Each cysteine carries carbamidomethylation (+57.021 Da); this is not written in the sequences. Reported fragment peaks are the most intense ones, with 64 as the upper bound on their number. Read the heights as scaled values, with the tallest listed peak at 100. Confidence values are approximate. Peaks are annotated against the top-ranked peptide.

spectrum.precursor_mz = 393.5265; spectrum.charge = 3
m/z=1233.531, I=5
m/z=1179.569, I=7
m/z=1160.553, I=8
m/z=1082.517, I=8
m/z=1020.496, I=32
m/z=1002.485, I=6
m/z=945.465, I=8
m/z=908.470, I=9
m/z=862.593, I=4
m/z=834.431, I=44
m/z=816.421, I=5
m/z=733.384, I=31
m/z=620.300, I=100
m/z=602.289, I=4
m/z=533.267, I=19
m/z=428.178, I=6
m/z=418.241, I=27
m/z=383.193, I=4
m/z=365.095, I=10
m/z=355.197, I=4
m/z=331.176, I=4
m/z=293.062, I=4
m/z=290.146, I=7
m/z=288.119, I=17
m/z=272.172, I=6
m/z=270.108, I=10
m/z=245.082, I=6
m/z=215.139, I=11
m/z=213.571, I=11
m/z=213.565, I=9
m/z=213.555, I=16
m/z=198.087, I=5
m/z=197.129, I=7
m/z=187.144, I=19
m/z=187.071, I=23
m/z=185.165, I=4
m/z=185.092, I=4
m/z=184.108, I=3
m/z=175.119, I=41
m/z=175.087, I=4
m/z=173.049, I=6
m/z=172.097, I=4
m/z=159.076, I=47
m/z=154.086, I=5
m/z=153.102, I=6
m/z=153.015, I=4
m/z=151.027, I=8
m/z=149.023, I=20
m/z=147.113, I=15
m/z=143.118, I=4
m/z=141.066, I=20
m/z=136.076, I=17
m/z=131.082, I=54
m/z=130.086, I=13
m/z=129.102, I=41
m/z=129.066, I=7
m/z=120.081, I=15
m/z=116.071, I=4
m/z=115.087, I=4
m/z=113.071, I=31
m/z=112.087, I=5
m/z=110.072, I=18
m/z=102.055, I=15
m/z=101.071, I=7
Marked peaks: y1+ = 175.119; y2+ = 290.146; y3+ = 418.241; y4+ = 533.267; y5+ = 620.300; y6+ = 733.384; y7+ = 834.431; y9+ = 1020.496; b2+ = 159.076; y5-H2O+ = 602.289; y7-H2O+ = 816.421; y8-H2O+ = 945.465; y9-H2O+ = 1002.485; b2-H2O+ = 141.066; b3-H2O+ = 198.087; b5-H2O+ = 428.178; a2+ = 131.082; internal GE = 187.071; internal TI-CO = 187.144; internal TI-H2O = 197.129; internal TI = 215.139; internal TGE-H2O = 270.108; internal TGE = 288.119; E immonium = 102.055; R-NH3 immonium = 112.087
Call: GTGETISDKDR
Confidence: firm
Competing matches: none
Mods: none | Intensity explained: 61% | Bond coverage: 8 of 10 | Measured neutral mass: 1177.558 Da | Order not fixed by the main ion series: G1-T2, G3-E4

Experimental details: The sample comes from Nicotiana benthamiana. Conditions of this sample: material: leaf; extract: streptavidin-enriched biotinylated proteins; treatment: biotin labelling; method: Q Exactive HF, top7; pooled peak list. The digestion used trypsin. The software merged each recognised isotope cluster into one peak at charge 1.